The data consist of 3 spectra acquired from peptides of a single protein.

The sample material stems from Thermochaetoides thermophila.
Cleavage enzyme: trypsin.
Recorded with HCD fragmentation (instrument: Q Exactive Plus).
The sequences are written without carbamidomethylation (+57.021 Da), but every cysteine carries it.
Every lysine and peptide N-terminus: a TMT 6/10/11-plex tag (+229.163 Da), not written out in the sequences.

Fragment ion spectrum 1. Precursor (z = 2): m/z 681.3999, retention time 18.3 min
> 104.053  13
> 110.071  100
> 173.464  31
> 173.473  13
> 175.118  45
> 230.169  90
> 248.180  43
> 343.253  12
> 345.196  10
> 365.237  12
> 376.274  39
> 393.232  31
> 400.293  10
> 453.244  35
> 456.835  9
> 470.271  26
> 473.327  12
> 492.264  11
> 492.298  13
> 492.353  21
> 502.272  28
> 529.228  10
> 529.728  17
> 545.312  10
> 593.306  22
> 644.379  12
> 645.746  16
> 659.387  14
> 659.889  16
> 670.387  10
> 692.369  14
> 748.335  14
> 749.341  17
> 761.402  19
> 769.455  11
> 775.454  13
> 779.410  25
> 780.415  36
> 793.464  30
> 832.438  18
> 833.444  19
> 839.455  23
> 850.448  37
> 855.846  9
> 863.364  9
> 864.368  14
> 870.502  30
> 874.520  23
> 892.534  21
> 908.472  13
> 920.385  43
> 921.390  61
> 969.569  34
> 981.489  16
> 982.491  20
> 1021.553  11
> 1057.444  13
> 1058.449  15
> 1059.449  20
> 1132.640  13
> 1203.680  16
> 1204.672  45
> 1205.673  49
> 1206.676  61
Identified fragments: [(175.118, "y1 +R"), (470.271, "y4 +PPT"), (670.387, "y6 +TV"), (769.455, "y7 +V"), (870.502, "y8 +T"), (969.569, "y9 +V"), (393.232, "b1 +Y"), (492.298, "b2 +V"), (793.464, "b5 +TVT"), (892.534, "b6 +V"), (453.244, "y4-NH3"), (775.454, "b5-H2O"), (874.520, "b6-H2O"), (365.237, "a1"), (230.169, "tag ion")]
Call: YVTVTVPPTR
Assignment confidence: firm
Looks chimeric with: DFTVSAMHGDMDQAQR (3+, m/z 679.98): b2 492.264, y4 502.272, y6 748.335, b5 779.410, b6 850.448, y7 863.364, y8 920.385, b7 981.489, y9 1057.444

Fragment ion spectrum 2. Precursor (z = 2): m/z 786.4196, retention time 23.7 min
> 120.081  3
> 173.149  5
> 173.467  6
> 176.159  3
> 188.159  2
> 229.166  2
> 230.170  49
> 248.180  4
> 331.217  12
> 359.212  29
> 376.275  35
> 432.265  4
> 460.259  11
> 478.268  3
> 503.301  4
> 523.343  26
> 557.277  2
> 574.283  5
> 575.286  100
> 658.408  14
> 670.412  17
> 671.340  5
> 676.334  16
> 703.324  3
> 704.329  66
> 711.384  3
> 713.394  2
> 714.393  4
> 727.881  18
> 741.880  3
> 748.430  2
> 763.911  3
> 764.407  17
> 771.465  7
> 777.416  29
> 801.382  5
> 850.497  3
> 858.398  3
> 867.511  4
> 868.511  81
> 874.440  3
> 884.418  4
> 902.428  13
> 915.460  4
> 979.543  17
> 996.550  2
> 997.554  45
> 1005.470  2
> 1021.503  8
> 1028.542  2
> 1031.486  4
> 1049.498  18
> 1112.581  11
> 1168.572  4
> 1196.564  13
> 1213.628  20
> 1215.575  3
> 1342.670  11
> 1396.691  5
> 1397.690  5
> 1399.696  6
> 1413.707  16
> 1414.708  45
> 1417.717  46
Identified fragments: [(376.275, "y1 +K"), (523.343, "y2 +F"), (670.412, "y3 +F"), (771.465, "y4 +T"), (868.511, "y5 +P"), (997.554, "y6 +E"), (1112.581, "y7 +D"), (1213.628, "y8 +T"), (359.212, "b1 +E"), (460.259, "b2 +T"), (575.286, "b3 +D"), (704.329, "b4 +E"), (801.382, "b5 +P"), (902.428, "b6 +T"), (1049.498, "b7 +F"), (1196.564, "b8 +F"), (850.497, "y5-H2O"), (979.543, "y6-H2O"), (557.277, "b3-H2O"), (884.418, "b6-H2O"), (1031.486, "b7-H2O"), (331.217, "a1"), (432.265, "a2"), (676.334, "a4"), (874.440, "a6"), (1021.503, "a7"), (1168.572, "a8"), (777.416, "prec-H2O 2+"), (120.081, "immonium F"), (230.170, "tag ion")]
Call: ETDEPTFFK
Assignment confidence: firm

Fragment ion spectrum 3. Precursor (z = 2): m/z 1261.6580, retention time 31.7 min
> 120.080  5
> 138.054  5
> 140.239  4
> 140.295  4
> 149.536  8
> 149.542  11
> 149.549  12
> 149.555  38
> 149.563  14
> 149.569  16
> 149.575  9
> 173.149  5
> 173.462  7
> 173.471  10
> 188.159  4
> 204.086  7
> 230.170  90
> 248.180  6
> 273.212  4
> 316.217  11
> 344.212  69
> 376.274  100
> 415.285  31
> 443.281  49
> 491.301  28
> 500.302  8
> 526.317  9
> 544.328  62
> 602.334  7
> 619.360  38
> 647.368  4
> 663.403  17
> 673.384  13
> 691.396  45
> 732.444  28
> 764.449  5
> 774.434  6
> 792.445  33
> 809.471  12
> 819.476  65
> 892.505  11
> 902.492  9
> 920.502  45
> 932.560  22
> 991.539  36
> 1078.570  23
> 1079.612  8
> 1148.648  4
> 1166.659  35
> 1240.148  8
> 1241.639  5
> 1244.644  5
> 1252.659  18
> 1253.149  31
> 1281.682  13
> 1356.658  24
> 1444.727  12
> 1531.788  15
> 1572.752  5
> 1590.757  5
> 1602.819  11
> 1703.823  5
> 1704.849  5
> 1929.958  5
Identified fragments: [(376.274, "y1 +K"), (491.301, "y2 +D"), (619.360, "y3 +Q"), (732.444, "y4 +L"), (819.476, "y5 +S"), (932.560, "y6 +I"), (1166.659, "y8 +SF"), (1281.682, "y9 +D"), (1531.788, "y11 +SY"), (1602.819, "y12 +A"), (344.212, "b1 +N"), (443.281, "b2 +V"), (544.328, "b3 +T"), (691.396, "b4 +F"), (792.445, "b5 +T"), (920.502, "b6 +Q"), (991.539, "b7 +A"), (1078.570, "b8 +S"), (1241.639, "b9 +Y"), (1356.658, "b10 +D"), (1590.757, "b12 +SF"), (602.334, "y3-NH3"), (1148.648, "y8-H2O"), (526.317, "b3-H2O"), (673.384, "b4-H2O"), (774.434, "b5-H2O"), (902.492, "b6-H2O"), (1572.752, "b12-H2O"), (316.217, "a1"), (415.285, "a2"), (663.403, "a4"), (764.449, "a5"), (892.505, "a6"), (1252.659, "prec-H2O 2+"), (1253.149, "prec-NH3 2+"), (120.080, "immonium F"), (230.170, "tag ion")]
Call: NVTFTQASYDSFISLQDK
Assignment confidence: firm

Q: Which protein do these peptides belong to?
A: phenylalanine--tRNA ligase (CTHT_0024970, G0S5P2, Chaetomium thermophilum).

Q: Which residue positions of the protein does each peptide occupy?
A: NVTFTQASYDSFISLQDK (119-136), YVTVTVPPTR (338-347), ETDEPTFFK (548-556).

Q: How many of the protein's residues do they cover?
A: The sequence coverage is 37 of 604 residues, equal to 6%.